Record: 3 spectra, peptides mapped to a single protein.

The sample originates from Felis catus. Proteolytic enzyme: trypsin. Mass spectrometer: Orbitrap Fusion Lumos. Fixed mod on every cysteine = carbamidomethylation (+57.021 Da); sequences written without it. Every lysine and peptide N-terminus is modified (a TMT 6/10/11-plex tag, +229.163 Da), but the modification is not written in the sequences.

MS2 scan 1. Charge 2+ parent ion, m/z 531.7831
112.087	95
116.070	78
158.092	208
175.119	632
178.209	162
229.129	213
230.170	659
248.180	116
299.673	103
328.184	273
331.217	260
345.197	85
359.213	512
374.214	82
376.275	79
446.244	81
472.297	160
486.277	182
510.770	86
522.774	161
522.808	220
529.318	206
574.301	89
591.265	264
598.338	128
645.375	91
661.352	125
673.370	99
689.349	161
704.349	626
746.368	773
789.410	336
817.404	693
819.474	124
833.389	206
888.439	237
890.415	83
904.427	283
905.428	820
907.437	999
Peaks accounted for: 175.12 -> y1, 374.21 -> y4, 591.27 -> y6, 704.35 -> y7, 359.21 -> b1, 472.30 -> b2, 529.32 -> b3, 689.35 -> b4, 746.37 -> b5, 817.40 -> b6, 888.44 -> b7, 158.09 -> y1-NH3, 229.13 -> y2-NH3, 331.22 -> a1, 661.35 -> a4, 789.41 -> a6, 522.77 -> prec-H2O²⁺, 112.09 -> immonium R-NH3, 230.17 -> tag ion
Likeliest peptide: ELGCGAAR, 99%

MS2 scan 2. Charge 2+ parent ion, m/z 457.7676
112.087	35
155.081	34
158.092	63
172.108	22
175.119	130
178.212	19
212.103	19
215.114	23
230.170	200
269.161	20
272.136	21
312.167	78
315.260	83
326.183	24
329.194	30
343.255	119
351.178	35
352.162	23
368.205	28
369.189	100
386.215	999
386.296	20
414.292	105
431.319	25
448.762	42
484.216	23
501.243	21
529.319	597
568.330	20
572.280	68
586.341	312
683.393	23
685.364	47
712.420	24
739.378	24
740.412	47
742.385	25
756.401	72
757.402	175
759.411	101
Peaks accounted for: 175.12 -> y1, 329.19 -> y3, 386.22 -> y4, 501.24 -> y5, 572.28 -> y6, 343.26 -> b1, 414.29 -> b2, 529.32 -> b3, 586.34 -> b4, 683.39 -> b5, 740.41 -> b6, 158.09 -> y1-NH3, 215.11 -> y2-NH3, 312.17 -> y3-NH3, 368.21 -> y4-H2O, 369.19 -> y4-NH3, 484.22 -> y5-NH3, 568.33 -> b4-H2O, 315.26 -> a1, 386.30 -> a2, 712.42 -> a6, 448.76 -> prec-H2O²⁺, 155.08 -> GP internal, 212.10 -> GPG internal, 112.09 -> immonium R-NH3, 230.17 -> tag ion
Likeliest peptide: LADGPGR, 98%

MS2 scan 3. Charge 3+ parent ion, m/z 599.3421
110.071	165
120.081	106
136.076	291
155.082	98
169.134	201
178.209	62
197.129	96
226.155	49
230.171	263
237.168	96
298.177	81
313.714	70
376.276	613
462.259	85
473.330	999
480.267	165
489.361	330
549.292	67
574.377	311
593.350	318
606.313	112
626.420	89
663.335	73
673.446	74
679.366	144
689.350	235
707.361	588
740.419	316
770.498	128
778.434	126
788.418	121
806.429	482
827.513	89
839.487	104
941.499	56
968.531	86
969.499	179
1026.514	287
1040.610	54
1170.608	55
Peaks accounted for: 376.28 -> y1, 473.33 -> y2, 237.17 -> y2²⁺, 574.38 -> y3, 673.45 -> y4, 770.50 -> y5, 827.51 -> y6, 462.26 -> b2, 549.29 -> b3, 606.31 -> b4, 707.36 -> b5, 806.43 -> b6, 969.50 -> b7, 1026.51 -> b8, 689.35 -> b5-H2O, 788.42 -> b6-H2O, 679.37 -> a5, 778.43 -> a6, 941.50 -> a7, 155.08 -> GP internal, 169.13 -> PV-CO internal, 197.13 -> PV internal, 298.18 -> PVT internal, 136.08 -> immonium Y, 230.17 -> tag ion
Likeliest peptide: TMSGTVYGPVTPK, 99%

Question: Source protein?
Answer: SRCR domain-containing protein (PRSS12, A0ABI7X0T3).

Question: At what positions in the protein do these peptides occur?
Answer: ELGCGAAR (105-112), TMSGTVYGPVTPK (230-242), LADGPGR (296-302).

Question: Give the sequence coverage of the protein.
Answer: Coverage by residue: 28 of 523 (5%).